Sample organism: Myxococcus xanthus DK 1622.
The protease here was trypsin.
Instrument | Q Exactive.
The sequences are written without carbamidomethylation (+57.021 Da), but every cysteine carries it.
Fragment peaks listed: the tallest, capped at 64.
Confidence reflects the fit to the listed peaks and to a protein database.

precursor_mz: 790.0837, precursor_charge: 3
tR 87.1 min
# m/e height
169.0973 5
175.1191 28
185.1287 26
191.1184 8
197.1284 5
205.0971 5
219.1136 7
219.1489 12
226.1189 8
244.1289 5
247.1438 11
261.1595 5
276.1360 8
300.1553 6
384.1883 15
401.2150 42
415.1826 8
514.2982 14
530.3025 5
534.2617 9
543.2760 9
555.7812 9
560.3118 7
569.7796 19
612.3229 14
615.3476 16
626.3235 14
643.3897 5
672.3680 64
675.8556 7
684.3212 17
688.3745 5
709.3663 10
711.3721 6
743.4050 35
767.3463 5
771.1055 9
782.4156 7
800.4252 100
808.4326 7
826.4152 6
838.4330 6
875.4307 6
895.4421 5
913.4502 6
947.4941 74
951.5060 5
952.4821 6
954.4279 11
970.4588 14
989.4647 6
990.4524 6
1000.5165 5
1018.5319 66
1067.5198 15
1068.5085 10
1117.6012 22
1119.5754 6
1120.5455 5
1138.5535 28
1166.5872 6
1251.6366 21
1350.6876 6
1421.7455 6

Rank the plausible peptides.
ALDDKPWSGPALVAFGAGTLPER (firm, 99%)

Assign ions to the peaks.
y8 800.4252 | y9 947.4941 | y10 1018.5319 | y6 672.3680 | y3 401.2150 | y7 743.4050 | b11 1138.5535 | y1 175.1191 | b2 185.1287 | y11 1117.6012 | b12 1251.6366 | b11++ 569.7796 | y5 615.3476 | b10 1067.5198 | y3-NH3 384.1883 | y4 514.2982 | b12++ 626.3235 | b9 970.4588 | b10++ 534.2617 | b5 543.2760 | internal-GPA 226.1189 | internal-AFG 276.1360 | internal-AF-CO 191.1184 | b4 415.1826 | y8-H2O 782.4156 | internal-AF 219.1136 | b13++ 675.8556 | b7 826.4152 | b14 1421.7455 | b3 300.1553 | b8 913.4502 | b14++ 711.3721 | b11-H2O 1120.5455 | internal-FG 205.0971 | internal-DK 244.1289 | internal-PA 169.0973 | y10-H2O 1000.5165